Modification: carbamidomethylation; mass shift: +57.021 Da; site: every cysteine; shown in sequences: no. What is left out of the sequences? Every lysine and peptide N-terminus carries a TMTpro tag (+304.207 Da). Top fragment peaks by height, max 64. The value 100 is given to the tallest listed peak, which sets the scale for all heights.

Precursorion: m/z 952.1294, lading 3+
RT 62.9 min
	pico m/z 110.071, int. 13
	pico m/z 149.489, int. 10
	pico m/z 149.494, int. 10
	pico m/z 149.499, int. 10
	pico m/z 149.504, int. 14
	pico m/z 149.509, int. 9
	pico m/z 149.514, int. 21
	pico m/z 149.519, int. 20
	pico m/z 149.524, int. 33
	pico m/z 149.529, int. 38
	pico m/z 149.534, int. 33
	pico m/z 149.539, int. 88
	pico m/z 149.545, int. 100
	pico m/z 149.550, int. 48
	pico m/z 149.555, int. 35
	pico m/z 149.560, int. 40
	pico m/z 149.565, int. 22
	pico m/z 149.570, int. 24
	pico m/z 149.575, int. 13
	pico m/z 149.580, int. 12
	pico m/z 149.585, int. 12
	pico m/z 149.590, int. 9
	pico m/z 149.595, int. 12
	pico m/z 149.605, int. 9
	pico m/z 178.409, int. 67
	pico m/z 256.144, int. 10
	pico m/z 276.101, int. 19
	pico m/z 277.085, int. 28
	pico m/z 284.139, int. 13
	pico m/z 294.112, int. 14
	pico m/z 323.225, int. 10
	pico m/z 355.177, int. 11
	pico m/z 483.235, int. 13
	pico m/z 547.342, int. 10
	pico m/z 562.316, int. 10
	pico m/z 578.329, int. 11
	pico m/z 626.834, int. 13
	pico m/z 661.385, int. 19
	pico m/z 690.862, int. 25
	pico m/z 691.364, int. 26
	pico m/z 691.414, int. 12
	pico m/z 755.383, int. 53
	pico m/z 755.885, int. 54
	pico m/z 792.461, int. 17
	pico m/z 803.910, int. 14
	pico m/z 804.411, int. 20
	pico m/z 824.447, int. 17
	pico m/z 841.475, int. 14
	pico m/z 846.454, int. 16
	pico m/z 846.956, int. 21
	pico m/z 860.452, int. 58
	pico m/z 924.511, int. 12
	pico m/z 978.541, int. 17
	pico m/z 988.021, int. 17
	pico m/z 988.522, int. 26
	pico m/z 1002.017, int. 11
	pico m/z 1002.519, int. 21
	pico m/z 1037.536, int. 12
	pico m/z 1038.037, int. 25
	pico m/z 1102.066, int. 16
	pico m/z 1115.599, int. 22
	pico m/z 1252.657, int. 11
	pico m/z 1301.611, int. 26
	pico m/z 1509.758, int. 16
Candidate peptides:
1. CILTWHHQEPLPWAQSTGNQM[Oxidation] (prob. 0.99)
Molecular formula: C120[13C]7H189N33[15N]2O36S2
Precursor mass error: +0.4 ppm
Share of listed intensity explained: 37%
Protein's organism: Homo sapiens
Measured neutral mass: 2853.366 Da
Ion assignments:
immonium H: 110.071
y2-H2O+: 276.101
y2-NH3+: 277.085
y2+: 294.112
int. PWA: 355.177
int. PWAQ: 483.235
b2+: 578.329
b7++: 626.834
b8++: 690.862
b8++ isotope: 691.364
b3+: 691.414
b9++: 755.383
b9++ isotope: 755.885
b4+: 792.461
b10++: 803.910
b10++ isotope: 804.411
b11++: 860.452
b5+: 978.541
b13++: 1002.017
b13++ isotope: 1002.519
b14++: 1037.536
b14++ isotope: 1038.037
b6+: 1115.599
b7+: 1252.657
b9+: 1509.758

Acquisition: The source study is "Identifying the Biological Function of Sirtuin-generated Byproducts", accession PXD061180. Sample from Homo sapiens. Sample conditions: strain: HCT116; material: cell lysate; extract: soluble fraction after 48-58 °C heat gradient; multiplexed treatments: water control, O-acetyl-ADP-ribose, ADP-ribose, nicotinamide, NAD, AMP (1 mM each). Protein digestion was performed with trypsin. Instrument: Orbitrap Fusion Lumos; fragmentation: HCD.